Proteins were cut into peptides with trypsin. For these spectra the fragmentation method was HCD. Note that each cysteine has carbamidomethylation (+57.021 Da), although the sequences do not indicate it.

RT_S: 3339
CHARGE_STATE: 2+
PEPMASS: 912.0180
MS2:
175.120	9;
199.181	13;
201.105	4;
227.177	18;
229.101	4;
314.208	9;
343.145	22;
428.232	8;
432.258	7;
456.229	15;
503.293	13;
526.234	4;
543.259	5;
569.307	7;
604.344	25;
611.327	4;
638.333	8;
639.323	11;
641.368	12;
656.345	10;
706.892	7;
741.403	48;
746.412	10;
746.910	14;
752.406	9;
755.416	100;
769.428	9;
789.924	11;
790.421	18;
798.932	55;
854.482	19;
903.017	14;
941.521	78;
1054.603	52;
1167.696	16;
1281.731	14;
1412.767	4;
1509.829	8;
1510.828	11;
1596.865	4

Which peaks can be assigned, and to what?
y1 +R = 175.120 | y4 +SGL = 432.258 | y5 +A = 503.293 | y6 +T = 604.344 | y7 +H = 741.403 | y8 +L = 854.482 | y9 +S = 941.521 | y10 +L = 1054.603 | y11 +L = 1167.696 | y12 +N = 1281.731 | y12^2 = 641.368 | y13 +M = 1412.767 | y13^2 = 706.892 | y14 +P = 1509.829 | y14^2 = 755.416 | y15 +S = 1596.865 | y15^2 = 798.932 | b2 +LL = 227.177 | b3 +S = 314.208 | b6 +PMN = 656.345 | b7 +L = 769.428 | y14-H2O^2 = 746.412 | y14-NH3^2 = 746.910 | y15-H2O^2 = 789.924 | y15-NH3^2 = 790.421 | b6-H2O = 638.333 | b6-NH3 = 639.323 | b7-NH3 = 752.406 | a2 = 199.181 | prec-H2O^2 = 903.017 | PM-CO internal = 201.105 | PM internal = 229.101 | PMN internal = 343.145 | PMNL internal = 456.229 | y14 13C = 1510.828

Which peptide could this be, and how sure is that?
LLSPMNLLSLHTASGLR, probability 99%

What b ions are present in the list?
b2, b3, b6 and b7.